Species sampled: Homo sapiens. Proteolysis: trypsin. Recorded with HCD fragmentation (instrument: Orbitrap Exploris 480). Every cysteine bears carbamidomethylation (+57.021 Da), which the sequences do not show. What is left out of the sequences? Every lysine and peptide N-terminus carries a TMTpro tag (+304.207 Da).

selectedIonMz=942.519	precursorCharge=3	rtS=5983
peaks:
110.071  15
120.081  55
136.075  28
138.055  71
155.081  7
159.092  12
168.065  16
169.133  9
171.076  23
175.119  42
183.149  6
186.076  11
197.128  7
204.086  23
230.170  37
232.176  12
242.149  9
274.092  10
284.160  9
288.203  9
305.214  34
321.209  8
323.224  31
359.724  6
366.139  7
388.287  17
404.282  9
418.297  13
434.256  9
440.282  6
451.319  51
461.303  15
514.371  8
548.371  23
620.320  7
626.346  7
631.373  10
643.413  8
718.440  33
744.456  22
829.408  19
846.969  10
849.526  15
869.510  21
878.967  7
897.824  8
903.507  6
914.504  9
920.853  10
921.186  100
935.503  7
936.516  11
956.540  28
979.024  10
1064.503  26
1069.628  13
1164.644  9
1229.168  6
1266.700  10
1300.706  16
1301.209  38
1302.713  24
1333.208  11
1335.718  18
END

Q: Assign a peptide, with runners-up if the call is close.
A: EGESLEDLM(ox)KLSPEELLLR - 99%

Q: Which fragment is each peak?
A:
- y1, 175.119
- y2, 288.203
- tag ion, 305.214
- b1, 434.256
- y4, 514.371
- b3, 620.320
- y5, 643.413
- y7, 869.510
- b10^2, 878.967
- parent-CH4SO^3, 921.186
- b11^2, 935.503
- parent-H2O^3, 936.516
- y8, 956.540
- b12^2, 979.024
- b7, 1064.503
- y9, 1069.628

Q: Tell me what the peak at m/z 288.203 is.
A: The peak at m/z 288.203 comes from y2, that is, the last 2 residues (LR), charge 1+.